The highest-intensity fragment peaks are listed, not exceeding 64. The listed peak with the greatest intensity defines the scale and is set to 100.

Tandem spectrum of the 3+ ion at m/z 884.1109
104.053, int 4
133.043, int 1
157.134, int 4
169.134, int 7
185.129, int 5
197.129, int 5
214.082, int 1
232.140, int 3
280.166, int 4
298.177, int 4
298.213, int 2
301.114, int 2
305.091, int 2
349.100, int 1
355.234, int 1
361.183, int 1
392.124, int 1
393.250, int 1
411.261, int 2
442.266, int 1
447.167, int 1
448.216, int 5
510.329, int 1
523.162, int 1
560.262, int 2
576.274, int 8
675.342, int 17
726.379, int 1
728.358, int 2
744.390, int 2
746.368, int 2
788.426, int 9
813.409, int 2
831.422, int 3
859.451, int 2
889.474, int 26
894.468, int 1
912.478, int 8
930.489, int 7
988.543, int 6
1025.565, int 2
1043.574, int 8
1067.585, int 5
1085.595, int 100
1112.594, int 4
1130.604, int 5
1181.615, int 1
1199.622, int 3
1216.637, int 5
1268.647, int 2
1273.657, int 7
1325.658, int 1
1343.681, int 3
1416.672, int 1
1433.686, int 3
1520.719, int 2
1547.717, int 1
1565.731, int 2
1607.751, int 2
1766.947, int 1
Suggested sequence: AIIGSSSQSVLSSC[+57.0215]GMPVTIVQSEGR (99%)
Modifications: carbamidomethylation on C14; Formula: C109H188N32O40S2; Calculated monoisotopic mass: 2649.3102 Da; Matched intensity: 93%; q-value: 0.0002; Protein: Cyst specific protein CSP 21, putative (ACA1_075240, L8HFK9); Location: 145-170; Neutral mass: 2649.311 Da
Ion assignments: {"immonium M": 104.05, "immonium C(cam)": 133.04, "a2": 157.13, "internal PV-CO": 169.13, "b2": 185.13, "internal PV": 197.13, "y2": 232.14, "internal PVT-H2O": 280.17, "internal PVT": 298.18, "b3": 298.21, "internal SC[+57.0215]G": 305.09, "internal C[+57.0215]GM": 349.10, "b4": 355.23, "y3": 361.18, "internal SSC[+57.0215]G": 392.12, "internal PVTI": 411.26, "b5": 442.27, "y4": 448.22, "internal PVTIV": 510.33, "y5": 576.27, "y6": 675.34, "b8-H2O": 726.38, "b8": 744.39, "y7": 788.43, "b9-H2O": 813.41, "b9": 831.42, "y8": 889.47, "b10-H2O": 912.48, "b10": 930.49, "y9": 988.54, "b11-H2O": 1025.57, "b11": 1043.57, "y10-H2O": 1067.59, "y10": 1085.60, "b12-H2O": 1112.59, "b12": 1130.60, "b13-H2O": 1199.62, "y11": 1216.64, "y12": 1273.66, "precursor(2+)": 1325.66, "b15-H2O": 1416.67, "y13": 1433.69, "y14": 1520.72, "b16-H2O": 1547.72, "b16": 1565.73, "y15": 1607.75}

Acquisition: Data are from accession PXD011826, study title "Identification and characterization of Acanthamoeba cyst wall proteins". Derived from Acanthamoeba castellanii str. Neff. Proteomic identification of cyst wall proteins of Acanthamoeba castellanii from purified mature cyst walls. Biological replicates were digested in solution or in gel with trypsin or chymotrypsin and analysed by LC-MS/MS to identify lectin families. Recorded for this sample: strain: Neff; material: purified mature cyst walls. Proteolysis: trypsin.